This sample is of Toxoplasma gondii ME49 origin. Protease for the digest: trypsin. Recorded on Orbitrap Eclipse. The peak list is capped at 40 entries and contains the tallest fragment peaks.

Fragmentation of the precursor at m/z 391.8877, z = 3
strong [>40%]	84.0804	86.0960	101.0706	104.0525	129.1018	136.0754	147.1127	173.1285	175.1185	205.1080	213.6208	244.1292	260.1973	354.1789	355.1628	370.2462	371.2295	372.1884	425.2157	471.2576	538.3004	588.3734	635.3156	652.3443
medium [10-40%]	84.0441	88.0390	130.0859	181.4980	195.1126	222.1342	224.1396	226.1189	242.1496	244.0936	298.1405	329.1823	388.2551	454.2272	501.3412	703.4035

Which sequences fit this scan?
- KDQVDSLQLK: 99%

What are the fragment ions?
147.1127 y1
260.1973 y2
388.2551 y3
501.3412 y4
588.3734 y5
703.4035 y6
244.1292 b2
372.1884 b3
471.2576 b4
129.1018 y1-18
130.0859 y1-17
370.2462 y3-18
371.2295 y3-17
226.1189 b2-18
354.1789 b3-18
355.1628 b3-17
454.2272 b4-17
242.1496 int LQ
244.0936 int DQ
329.1823 int SLQ
84.0441 Imm-Q-17
84.0804 Imm-K-17
86.0960 Imm-L/I
88.0390 Imm-D
101.0706 Imm-Q